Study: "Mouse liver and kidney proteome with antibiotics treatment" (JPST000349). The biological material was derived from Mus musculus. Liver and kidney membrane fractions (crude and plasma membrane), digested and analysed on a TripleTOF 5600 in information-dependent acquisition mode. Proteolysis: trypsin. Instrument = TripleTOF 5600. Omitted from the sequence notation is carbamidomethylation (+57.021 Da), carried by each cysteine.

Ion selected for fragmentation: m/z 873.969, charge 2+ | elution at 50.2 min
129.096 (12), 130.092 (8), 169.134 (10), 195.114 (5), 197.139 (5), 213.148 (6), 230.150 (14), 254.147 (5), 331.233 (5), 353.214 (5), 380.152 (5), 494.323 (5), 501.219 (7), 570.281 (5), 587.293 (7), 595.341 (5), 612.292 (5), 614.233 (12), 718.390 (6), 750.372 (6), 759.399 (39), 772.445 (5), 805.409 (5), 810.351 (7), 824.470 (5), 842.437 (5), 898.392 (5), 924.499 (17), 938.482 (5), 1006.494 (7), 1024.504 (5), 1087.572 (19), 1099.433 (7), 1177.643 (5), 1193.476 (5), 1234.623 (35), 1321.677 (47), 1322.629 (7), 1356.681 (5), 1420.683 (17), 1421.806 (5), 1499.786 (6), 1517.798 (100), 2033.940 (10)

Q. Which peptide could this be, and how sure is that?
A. TKPVSFYTDITYLAK [secure]

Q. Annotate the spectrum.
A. {"230.150": "b2", "331.233": "y3", "595.341": "y5", "759.399": "y13^2", "805.409": "b7-18", "924.499": "b8", "1087.572": "y9", "1234.623": "y10", "1321.677": "y11", "1499.786": "y13-18", "1517.798": "y13"}

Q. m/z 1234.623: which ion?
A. m/z 1234.623 is labelled y10, which refers to the last 10 residues (FYTDITYLAK), charge 1+.

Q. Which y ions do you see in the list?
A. y3, y5, y9, y10, y11 and y13.